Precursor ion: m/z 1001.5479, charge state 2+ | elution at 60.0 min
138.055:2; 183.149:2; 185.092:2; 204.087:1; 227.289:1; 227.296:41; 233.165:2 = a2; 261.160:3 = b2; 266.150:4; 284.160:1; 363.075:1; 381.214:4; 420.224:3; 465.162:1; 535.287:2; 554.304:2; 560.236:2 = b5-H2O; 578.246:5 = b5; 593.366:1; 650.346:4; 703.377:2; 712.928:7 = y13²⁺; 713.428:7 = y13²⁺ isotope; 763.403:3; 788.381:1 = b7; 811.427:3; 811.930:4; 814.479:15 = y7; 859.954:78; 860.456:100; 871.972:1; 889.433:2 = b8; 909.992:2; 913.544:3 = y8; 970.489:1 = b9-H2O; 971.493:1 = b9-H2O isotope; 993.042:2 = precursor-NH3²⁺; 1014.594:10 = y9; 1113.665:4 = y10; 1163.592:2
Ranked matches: {"LFDSDPITVTVPVEVSRK": "very likely"}
Mods: none; Theoretical neutral mass: 2001.0783 Da; Precursor mass error: +1.5 ppm; Bonds covered: 7 of 17; Protein match: Clusterin (CLU, P10909); Position in protein: 409-426; Order not fixed by the main ion series: L1-F2, D3-D5, P6-I7, P12-K18

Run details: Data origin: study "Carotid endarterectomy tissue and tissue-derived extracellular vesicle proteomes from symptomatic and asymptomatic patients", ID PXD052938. The sample is from Homo sapiens. Proteolysis: trypsin. How were the spectra acquired? On Orbitrap Exploris 480, using HCD.